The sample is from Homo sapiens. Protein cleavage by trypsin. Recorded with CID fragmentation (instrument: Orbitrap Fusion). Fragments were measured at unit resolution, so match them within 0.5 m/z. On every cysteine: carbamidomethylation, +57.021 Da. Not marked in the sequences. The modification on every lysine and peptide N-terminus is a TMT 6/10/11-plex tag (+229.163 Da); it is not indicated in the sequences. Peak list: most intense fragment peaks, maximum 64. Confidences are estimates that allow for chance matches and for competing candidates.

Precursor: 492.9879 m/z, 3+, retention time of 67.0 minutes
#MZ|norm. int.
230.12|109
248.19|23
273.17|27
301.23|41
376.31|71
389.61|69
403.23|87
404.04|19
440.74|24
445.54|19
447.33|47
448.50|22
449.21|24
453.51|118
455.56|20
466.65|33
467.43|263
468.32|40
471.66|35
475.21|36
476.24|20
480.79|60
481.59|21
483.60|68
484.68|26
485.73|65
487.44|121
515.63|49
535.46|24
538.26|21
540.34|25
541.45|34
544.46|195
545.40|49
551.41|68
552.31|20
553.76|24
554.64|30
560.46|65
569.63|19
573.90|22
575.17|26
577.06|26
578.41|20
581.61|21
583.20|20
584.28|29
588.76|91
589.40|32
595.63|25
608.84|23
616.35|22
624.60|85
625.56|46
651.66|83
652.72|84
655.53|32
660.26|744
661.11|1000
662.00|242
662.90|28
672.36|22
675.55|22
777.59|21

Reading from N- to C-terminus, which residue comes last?
K, lysine.

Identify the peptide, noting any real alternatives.
  AFKQPAK	confident, 99%

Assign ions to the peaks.
301.23 = b1, 376.31 = y1, 403.23 = b3++, 447.33 = y2, 467.43 = b4++, 487.44 = prec-H2O+++, 544.46 = y3, 545.40 = y3 M+1, 588.76 = y6++, 672.36 = y4, 777.59 = a3

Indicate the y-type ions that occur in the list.
y1, y2, y3, y4 and y6.